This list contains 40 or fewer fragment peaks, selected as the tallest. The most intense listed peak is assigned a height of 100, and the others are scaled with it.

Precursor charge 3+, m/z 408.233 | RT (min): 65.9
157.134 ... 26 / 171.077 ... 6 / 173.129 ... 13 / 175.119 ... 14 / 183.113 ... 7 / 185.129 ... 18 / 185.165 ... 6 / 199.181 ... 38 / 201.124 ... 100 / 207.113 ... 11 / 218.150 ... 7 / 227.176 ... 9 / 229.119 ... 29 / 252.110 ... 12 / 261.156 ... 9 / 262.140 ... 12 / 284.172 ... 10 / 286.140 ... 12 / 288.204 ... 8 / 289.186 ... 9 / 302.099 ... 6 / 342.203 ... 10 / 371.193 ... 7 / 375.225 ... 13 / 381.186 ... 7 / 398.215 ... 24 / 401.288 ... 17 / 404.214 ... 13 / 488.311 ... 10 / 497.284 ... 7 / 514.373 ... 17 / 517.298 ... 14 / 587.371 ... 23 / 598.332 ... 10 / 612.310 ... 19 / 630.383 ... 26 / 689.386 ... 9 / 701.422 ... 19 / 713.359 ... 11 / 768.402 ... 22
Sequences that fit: {"LIDLGVDVNHK": "very high"}
Modified residues: none; Formula: C54H91N15O17; Share of listed intensity explained: 26%; Backbone bonds with an ion: 7 of 10; Neutral mass: 1221.677 Da; Order taken from the database: G5-V6, H10-K11
Fragment assignments:
- a2, 199.181
- b2, 227.176
- y2, 284.172
- internal-DLG, 286.140
- b3, 342.203
- internal-GVDV, 371.193
- y3-NH3, 381.186
- y3, 398.215
- y4, 497.284
- y5, 612.310
- y7, 768.402

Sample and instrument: The proteins underwent trypsin digestion. Data were collected on Q Exactive.